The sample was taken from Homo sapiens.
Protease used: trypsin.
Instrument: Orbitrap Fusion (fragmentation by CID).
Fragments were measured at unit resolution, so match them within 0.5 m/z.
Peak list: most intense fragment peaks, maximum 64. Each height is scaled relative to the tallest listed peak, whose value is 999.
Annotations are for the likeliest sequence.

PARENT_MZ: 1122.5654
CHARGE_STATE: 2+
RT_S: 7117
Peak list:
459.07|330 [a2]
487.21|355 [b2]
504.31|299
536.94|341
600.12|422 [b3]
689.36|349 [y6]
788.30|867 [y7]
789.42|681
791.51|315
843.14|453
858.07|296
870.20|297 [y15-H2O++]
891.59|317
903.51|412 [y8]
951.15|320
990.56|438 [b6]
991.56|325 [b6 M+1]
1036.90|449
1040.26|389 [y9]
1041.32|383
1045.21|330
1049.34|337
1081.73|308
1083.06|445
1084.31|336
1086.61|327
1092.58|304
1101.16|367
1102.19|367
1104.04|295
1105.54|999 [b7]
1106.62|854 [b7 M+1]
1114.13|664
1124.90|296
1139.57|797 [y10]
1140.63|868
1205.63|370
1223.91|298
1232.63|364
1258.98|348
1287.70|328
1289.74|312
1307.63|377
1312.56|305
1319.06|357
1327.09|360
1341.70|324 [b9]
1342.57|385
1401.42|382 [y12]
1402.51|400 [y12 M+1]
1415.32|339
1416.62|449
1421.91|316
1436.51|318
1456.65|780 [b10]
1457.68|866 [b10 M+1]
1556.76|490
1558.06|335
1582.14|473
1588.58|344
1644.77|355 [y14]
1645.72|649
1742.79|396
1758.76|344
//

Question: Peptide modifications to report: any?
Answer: Yes; a TMT 6/10/11-plex tag on the N-terminus.

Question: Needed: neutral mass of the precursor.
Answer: From (m/z − 1.00728) × 2 we get 2243.116 Da.

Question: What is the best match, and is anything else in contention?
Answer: (tmt)-QEIGWFDVHDVGELNTR, 99%

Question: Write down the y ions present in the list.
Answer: y6, y7, y8, y9, y10, y12 and y14.

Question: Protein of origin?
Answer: ATP-dependent translocase ABCB1 (ABCB1, P08183), residues 158 to 174.

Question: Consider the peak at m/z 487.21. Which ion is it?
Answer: m/z 487.21 is labelled b2, which refers to the first 2 residues (QE), charge 1+.

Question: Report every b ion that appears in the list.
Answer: b2, b3, b6, b7, b9 and b10.